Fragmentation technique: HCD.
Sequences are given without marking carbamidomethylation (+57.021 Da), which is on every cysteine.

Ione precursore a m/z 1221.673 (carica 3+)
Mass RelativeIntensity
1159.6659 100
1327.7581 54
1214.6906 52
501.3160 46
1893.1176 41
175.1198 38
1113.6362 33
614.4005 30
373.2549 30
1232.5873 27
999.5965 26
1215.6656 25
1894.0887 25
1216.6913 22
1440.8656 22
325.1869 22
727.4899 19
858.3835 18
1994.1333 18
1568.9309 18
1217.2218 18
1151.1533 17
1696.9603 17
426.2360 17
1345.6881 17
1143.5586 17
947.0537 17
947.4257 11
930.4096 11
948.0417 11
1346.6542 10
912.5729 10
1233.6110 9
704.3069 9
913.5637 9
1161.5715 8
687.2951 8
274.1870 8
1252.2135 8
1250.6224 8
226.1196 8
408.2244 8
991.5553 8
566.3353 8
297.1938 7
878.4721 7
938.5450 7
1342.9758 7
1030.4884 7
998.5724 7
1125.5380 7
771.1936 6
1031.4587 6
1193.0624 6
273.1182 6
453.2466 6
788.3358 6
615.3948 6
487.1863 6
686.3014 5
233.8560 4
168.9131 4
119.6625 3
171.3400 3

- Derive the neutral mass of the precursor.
  From (m/z − 1.00728) × 3 we get 3661.997 Da.

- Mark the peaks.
  175.1198 -> y1, 226.1196 -> internal PAG, 273.1182 -> b3, 274.1870 -> y2, 325.1869 -> internal PVQ, 373.2549 -> y3, 426.2360 -> internal TPVQ, 453.2466 -> internal PVQQ, 501.3160 -> y4, 566.3353 -> internal PVQQI, 614.4005 -> y5, 686.3014 -> b8-H2O, 704.3069 -> b8, 727.4899 -> y6, 788.3358 -> b9-NH3, 858.3835 -> b10-H2O, 912.5729 -> y8, 930.4096 -> b11-NH3, 938.5450 -> y17-NH3++, 947.0537 -> y17++, 947.4257 -> b11, 999.5965 -> y9, 1031.4587 -> b12-NH3, 1113.6362 -> y10, 1143.5586 -> b13-H2O, 1151.1533 -> y22-NH3++, 1159.6659 -> y22++, 1161.5715 -> b13, 1214.6906 -> y11, 1215.6656 -> prec-H2O+++, 1232.5873 -> b14, 1327.7581 -> y12, 1345.6881 -> b15, 1440.8656 -> y13, 1568.9309 -> y14, 1696.9603 -> y15, 1893.1176 -> y17, 1994.1333 -> y18

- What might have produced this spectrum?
  #1 ASNMSAAATAATLALPAGVTPVQQILTNSGQLLQVVR, 99%

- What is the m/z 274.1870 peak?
  That peak, m/z 274.1870, is y2: the last 2 residues (VR), charge 1+.

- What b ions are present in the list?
  b3, b8, b11, b13, b14 and b15.

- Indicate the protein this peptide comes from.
  Transcription initiation factor IIA subunit 1 (GTF2A1, P52655), residues 131 to 167.